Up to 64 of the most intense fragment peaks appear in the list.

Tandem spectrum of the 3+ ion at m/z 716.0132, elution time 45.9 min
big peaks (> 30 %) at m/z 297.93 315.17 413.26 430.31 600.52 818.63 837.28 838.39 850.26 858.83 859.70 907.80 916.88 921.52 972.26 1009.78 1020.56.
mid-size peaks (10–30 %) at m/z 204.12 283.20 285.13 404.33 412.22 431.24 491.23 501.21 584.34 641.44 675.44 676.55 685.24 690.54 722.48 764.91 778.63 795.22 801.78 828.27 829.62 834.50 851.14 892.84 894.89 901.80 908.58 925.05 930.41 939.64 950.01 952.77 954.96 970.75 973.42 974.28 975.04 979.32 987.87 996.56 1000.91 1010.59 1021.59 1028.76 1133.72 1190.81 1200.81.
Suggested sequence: KWDPYKQGFGNIATNAEGK and a sodium ion in place of a proton (+21.982 Da), position not fixed by the fragments
Assignment confidence: 90%
Precursor neutral mass: 2145.018 Da
Assignments:
m/z 204.12: y2+
m/z 315.17: b2+
m/z 412.22: b3-H2O+
m/z 413.26: y8++ or b3-NH3+
m/z 430.31: b3+
m/z 431.24: b3+ iso1
m/z 641.44: y6+
m/z 690.54: b5+
m/z 795.22: b14-H2O++
m/z 818.63: b6+
m/z 858.83: y16++
m/z 916.88: y17++
m/z 939.64: y9+
m/z 972.26: b17++
m/z 996.56: y10+
m/z 1009.78: y18++
m/z 1200.81: y12+

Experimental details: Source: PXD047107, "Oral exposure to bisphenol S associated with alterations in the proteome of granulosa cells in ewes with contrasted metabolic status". The sample is from Ovis aries. Enzyme: trypsin. The instrument in this experiment was LTQ Orbitrap Velos. Low-resolution MS/MS; allow 0.5 m/z on fragment masses.